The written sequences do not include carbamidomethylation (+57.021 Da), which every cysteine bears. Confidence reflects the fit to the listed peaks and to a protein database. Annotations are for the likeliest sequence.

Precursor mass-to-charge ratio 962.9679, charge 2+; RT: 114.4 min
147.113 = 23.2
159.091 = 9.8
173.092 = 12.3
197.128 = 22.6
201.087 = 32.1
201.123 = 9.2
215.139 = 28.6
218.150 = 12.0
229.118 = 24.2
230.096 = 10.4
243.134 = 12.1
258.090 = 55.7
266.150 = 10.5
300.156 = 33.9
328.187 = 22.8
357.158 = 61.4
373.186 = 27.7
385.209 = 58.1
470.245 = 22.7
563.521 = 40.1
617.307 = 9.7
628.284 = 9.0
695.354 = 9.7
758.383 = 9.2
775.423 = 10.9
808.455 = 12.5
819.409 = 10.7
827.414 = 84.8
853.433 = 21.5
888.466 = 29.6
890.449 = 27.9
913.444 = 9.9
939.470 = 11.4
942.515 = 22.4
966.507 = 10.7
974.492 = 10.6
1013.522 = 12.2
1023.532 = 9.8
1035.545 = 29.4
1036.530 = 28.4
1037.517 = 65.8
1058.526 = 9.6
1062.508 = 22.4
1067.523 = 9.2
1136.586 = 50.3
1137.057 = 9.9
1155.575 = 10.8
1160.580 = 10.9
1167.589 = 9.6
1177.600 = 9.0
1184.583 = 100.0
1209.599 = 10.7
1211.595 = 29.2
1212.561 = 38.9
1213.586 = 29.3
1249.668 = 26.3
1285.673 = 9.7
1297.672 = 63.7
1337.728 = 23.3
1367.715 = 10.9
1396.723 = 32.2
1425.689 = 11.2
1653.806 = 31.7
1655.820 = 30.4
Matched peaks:
147.113 y1
173.092 a2
201.087 b2
201.123 y2-NH3
218.150 y2
357.158 int PCV
470.245 int PCVL
628.284 b6
775.423 y7
827.414 y14++
890.449 y8
1037.517 y9
1184.583 y10
1297.672 y11
1396.723 y12
1653.806 y14
Call: Q[+0.9840]AAPCVLFFDELDSIAK (prob. 0.99)
Mods: deamidation on Q1
Calculated monoisotopic mass: 1923.9288 Da
Precursor error: -3.9 ppm
Intensity explained: 38%
From protein: Transitional endoplasmic reticulum ATPase (VCP, P55072)
Species: Homo sapiens
Precursor neutral mass: 1923.921 Da
Order not fixed by the main ion series: Q1-A2, P4-C5, E11-I15

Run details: The sample was obtained from Homo sapiens. Experimental condition: strain: NB4; material: cells; medium: RPMI-1640; method: label-free nanoLC-MS/MS, Q Exactive, Top10 HCD. Digestion enzyme: trypsin. Frag. method: HCD.